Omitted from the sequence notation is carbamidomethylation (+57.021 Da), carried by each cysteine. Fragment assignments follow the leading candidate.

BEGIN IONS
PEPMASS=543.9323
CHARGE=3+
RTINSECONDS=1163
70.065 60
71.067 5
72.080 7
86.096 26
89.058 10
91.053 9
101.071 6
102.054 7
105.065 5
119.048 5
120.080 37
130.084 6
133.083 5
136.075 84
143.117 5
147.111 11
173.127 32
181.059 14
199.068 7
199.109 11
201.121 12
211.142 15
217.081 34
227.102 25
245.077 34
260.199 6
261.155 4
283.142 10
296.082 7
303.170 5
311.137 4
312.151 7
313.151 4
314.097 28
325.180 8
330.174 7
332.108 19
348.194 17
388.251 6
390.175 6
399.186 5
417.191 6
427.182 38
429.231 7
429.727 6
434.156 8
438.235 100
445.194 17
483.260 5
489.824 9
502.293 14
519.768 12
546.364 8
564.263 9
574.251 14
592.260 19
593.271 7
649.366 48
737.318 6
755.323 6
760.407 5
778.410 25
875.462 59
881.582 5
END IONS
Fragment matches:
147.111 → y1 +K
260.199 → y2 +L
388.251 → y3 +Q
502.293 → y4 +N
649.366 → y5 +F
778.410 → y6 +E
875.462 → y7 +P
438.235 → y7²⁺
519.768 → y8²⁺ +Y
245.077 → b2 +DE
332.108 → b3 +S
445.194 → b4 +I
592.260 → b5 +F
755.323 → b6 +Y
130.084 → y1-NH3
760.407 → y6-H2O
429.231 → y7-H2O²⁺
429.727 → y7-NH3²⁺
314.097 → b3-H2O
427.182 → b4-H2O
574.251 → b5-H2O
737.318 → b6-H2O
217.081 → a2
564.263 → a5
199.109 → PE-CO internal
227.102 → PE internal
283.142 → FY-CO internal
311.137 → FY internal
348.194 → SIF internal
390.175 → FNQ internal
70.065 → Imm-P
86.096 → Imm-L/I
101.071 → Imm-Q
102.054 → Imm-E
120.080 → Imm-F
136.075 → Imm-Y
71.067 → Imm-P isotope
Likeliest peptide: DESIFYPEFNQLK, firm
Formula: C76H108N16O24
Calculated monoisotopic mass: 1628.7722 Da
Error: +1.7 ppm
Backbone bonds with an ion: 11 of 12
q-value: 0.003
Observed mass: 1628.775 Da
Order taken from the database: D1-E2

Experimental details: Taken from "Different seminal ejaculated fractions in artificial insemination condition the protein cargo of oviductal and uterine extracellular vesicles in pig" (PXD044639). Taxonomy: Sus scrofa domesticus. Sample conditions: strain: Large White x Landrace crossbred sows; time: day 6 after onset of estrus or insemination; method: Agilent 6550 Q-TOF, reversed-phase C18, positive ESI, auto MS/MS. The proteins had been digested by trypsin. MS2 fragmentation method: CID.